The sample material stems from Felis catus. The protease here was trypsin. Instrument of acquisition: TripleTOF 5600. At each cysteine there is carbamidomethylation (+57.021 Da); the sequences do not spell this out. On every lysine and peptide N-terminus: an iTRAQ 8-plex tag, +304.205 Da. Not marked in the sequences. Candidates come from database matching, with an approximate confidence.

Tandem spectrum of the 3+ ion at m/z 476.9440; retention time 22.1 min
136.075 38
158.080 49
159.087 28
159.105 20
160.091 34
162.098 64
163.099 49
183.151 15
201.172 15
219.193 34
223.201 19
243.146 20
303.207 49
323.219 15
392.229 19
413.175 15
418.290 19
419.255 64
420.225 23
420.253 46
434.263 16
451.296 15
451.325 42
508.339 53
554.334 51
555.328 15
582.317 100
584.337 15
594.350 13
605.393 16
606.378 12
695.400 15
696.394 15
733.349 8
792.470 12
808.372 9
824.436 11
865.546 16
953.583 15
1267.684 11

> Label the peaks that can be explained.
b2 at 582.317, b1 at 419.255, y2 at 508.339, Y immonium at 136.075, y3 at 605.393, b3 at 695.400, b4 at 824.436

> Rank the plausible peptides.
NYLEPGK, confident, 99%